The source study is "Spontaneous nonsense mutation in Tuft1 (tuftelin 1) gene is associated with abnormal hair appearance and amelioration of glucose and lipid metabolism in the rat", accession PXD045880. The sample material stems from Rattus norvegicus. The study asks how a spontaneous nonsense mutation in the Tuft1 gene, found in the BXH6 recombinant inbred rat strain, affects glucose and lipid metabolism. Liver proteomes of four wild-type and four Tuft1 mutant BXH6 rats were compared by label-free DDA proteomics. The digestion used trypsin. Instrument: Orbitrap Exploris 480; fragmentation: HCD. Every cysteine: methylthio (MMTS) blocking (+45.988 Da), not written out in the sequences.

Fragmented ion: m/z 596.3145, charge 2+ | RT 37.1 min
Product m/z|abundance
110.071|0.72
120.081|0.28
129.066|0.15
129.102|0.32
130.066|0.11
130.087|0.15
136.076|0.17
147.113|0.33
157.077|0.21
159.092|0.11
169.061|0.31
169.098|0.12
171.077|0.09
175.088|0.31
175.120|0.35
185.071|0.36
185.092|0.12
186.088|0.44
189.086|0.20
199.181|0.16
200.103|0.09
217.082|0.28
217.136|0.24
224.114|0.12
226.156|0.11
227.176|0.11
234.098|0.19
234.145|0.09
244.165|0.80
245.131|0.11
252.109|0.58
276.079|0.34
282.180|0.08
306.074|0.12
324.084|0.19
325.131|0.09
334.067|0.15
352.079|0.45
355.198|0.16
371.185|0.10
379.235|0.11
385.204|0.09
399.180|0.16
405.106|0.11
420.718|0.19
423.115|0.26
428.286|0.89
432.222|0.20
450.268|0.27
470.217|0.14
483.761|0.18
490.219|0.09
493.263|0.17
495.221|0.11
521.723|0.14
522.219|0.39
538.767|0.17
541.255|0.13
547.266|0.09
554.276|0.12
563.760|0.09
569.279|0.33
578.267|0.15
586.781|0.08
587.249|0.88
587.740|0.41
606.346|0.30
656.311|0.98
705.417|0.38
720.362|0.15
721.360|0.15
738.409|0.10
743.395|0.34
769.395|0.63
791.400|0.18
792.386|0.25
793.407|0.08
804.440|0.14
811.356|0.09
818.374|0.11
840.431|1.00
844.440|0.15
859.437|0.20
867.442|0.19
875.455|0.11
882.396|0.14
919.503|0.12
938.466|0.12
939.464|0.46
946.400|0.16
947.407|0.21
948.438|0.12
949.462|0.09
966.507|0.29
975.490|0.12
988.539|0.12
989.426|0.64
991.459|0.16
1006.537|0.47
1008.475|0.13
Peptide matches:
- GQSDVVLSATSK (0.90)
Calculated monoisotopic mass: 1190.6143 Da
Share of listed intensity explained: 13%
Cleavages seen: 7 of 11
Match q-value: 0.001
Order taken from the database: G1-Q2, D4-V5, S8-T10
Fragment annotation:
- y1, 147.11
- y2, 234.15
- y5, 493.26
- y6, 606.35
- y7, 705.42
- y9, 919.50
- y10, 1006.54
- b2, 186.09
- y1-H2O, 129.10
- y1-NH3, 130.09
- y10-H2O, 988.54
- b2-NH3, 169.06
Likely interfering peptide: GGHFAAFEEPK/2 at m/z 595.29, with y2 244.17, b3 252.11, b4 399.18, b5 470.22, b6 541.26, y6 720.36, y8 938.47, b9 946.40